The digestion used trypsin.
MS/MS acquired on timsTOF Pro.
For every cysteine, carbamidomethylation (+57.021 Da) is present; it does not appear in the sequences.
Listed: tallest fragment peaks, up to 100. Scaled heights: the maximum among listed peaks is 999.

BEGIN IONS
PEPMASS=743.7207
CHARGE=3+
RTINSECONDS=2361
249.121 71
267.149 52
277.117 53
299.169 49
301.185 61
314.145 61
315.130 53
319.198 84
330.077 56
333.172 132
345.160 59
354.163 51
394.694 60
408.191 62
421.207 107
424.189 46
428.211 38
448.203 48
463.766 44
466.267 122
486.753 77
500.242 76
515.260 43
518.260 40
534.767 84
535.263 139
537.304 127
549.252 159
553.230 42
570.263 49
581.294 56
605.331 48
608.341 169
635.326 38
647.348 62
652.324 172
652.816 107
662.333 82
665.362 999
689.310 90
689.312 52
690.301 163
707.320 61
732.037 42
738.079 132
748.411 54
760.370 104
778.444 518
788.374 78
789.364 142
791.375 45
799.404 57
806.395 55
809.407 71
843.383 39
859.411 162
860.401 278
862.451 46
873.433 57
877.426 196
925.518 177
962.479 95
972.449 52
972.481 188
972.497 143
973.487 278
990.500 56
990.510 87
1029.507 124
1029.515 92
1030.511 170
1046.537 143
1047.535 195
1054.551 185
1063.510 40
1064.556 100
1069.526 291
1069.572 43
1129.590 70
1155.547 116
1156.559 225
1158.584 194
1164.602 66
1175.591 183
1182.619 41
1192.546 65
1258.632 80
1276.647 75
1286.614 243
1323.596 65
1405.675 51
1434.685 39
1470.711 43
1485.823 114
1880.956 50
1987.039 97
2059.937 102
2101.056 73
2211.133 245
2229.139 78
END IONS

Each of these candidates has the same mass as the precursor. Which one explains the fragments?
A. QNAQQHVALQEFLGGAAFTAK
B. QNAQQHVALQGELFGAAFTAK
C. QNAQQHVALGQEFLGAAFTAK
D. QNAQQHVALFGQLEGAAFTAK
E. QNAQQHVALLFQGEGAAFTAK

Final answer: C, QNAQQHVALGQEFLGAAFTAK.

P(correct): 99%
Peaks accounted for: 249.121 = int(FT) | 277.117 = int(EF) | 299.169 = int(LGQ) | 301.185 = y3-18 | 314.145 = b3 | 315.130 = int(GQE) | 319.198 = y3 | 345.160 = b6-18(2+) | 354.163 = b6(2+) | 394.694 = b7-18(2+) | 424.189 = b4-18 | 428.211 = int(LGQE) | 466.267 = y4 | 486.753 = b9-18(2+) | 515.260 = b10-18(2+) | 518.260 = int(QEFL) | 537.304 = y5 | 553.230 = b5-17 | 570.263 = b5 | 608.341 = y6 | 647.348 = y7-18 | 652.816 = b12(2+) | 665.362 = y7 | 689.312 = b6-18 | 690.301 = b6-17 | 707.320 = b6 | 778.444 = y8 | 788.374 = b7-18 | 789.364 = b7-17 | 806.395 = b7 | 859.411 = b8-18 | 860.401 = b8-17 | 873.433 = b17-18(2+) | 877.426 = b8 | 925.518 = y9 | 972.497 = b9-18 | 973.487 = b9-17 | 990.510 = b9 | 1029.515 = b10-18 | 1030.511 = b10-17 | 1047.535 = b10 | 1054.551 = y10 | 1164.602 = y11-18 | 1175.591 = b11 | 1182.619 = y11 | 1286.614 = b12-18 | 1434.685 = b13-17 | 1987.039 = y19 | 2101.056 = y20 | 2229.139 = precursor